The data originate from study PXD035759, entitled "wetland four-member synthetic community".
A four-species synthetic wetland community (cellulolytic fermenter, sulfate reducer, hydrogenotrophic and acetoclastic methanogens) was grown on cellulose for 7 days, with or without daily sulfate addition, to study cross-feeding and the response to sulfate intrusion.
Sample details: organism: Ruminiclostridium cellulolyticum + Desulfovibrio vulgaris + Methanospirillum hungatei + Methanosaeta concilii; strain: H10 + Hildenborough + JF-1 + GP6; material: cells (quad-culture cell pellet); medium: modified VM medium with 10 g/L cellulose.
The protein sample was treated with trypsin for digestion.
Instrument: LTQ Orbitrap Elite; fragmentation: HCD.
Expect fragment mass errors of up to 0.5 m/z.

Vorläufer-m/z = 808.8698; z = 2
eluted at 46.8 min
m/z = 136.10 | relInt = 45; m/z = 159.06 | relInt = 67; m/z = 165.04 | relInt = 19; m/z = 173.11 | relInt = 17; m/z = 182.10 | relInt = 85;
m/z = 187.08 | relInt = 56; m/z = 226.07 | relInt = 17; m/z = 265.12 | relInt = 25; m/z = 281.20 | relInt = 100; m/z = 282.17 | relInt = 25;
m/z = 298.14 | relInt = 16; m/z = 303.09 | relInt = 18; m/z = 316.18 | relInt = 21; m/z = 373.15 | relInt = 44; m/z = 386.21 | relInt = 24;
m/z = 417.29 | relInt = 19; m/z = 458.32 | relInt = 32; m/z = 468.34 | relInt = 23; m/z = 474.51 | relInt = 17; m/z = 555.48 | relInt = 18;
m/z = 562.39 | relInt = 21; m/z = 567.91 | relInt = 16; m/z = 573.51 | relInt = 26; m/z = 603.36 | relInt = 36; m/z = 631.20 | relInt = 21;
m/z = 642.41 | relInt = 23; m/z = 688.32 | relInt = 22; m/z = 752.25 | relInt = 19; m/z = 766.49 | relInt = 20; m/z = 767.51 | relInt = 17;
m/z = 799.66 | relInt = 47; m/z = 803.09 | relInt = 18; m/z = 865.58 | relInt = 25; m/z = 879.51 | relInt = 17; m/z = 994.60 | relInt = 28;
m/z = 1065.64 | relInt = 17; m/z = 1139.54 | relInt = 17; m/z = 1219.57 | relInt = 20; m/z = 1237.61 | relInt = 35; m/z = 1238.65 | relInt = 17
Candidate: SVEGIYDTAEDGVVY (confidence 99%)
PTMs: none | Chemical formula: C71H105N15O28 | Error: -0.2 ppm | Intensity explained: 60% | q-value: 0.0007 | From protein: Peptidase S74 domain-containing protein (Ccel_1519, B8I245) | Measured neutral mass: 1615.725 Da | Specificity: one end was not made by the enzyme
Assignments:
m/z = 136.10 | relInt = 45 | assignment = imm(Y); m/z = 159.06 | relInt = 67 | assignment = a2; m/z = 165.04 | relInt = 19 | assignment = unassigned; m/z = 173.11 | relInt = 17 | assignment = unassigned; m/z = 182.10 | relInt = 85 | assignment = y1;
m/z = 187.08 | relInt = 56 | assignment = b2; m/z = 226.07 | relInt = 17 | assignment = unassigned; m/z = 265.12 | relInt = 25 | assignment = unassigned; m/z = 281.20 | relInt = 100 | assignment = y2; m/z = 282.17 | relInt = 25 | assignment = unassigned;
m/z = 298.14 | relInt = 16 | assignment = b3-H2O; m/z = 303.09 | relInt = 18 | assignment = unassigned; m/z = 316.18 | relInt = 21 | assignment = b3; m/z = 373.15 | relInt = 44 | assignment = b4; m/z = 386.21 | relInt = 24 | assignment = unassigned;
m/z = 417.29 | relInt = 19 | assignment = unassigned; m/z = 458.32 | relInt = 32 | assignment = a5; m/z = 468.34 | relInt = 23 | assignment = b5-H2O; m/z = 474.51 | relInt = 17 | assignment = unassigned; m/z = 555.48 | relInt = 18 | assignment = unassigned;
m/z = 562.39 | relInt = 21 | assignment = unassigned; m/z = 567.91 | relInt = 16 | assignment = unassigned; m/z = 573.51 | relInt = 26 | assignment = unassigned; m/z = 603.36 | relInt = 36 | assignment = unassigned; m/z = 631.20 | relInt = 21 | assignment = b6-H2O;
m/z = 642.41 | relInt = 23 | assignment = unassigned; m/z = 688.32 | relInt = 22 | assignment = unassigned; m/z = 752.25 | relInt = 19 | assignment = y7; m/z = 766.49 | relInt = 20 | assignment = unassigned; m/z = 767.51 | relInt = 17 | assignment = unassigned;
m/z = 799.66 | relInt = 47 | assignment = prec-H2O++; m/z = 803.09 | relInt = 18 | assignment = unassigned; m/z = 865.58 | relInt = 25 | assignment = b8; m/z = 879.51 | relInt = 17 | assignment = unassigned; m/z = 994.60 | relInt = 28 | assignment = unassigned;
m/z = 1065.64 | relInt = 17 | assignment = b10; m/z = 1139.54 | relInt = 17 | assignment = unassigned; m/z = 1219.57 | relInt = 20 | assignment = b12-H2O; m/z = 1237.61 | relInt = 35 | assignment = b12; m/z = 1238.65 | relInt = 17 | assignment = b12 isotope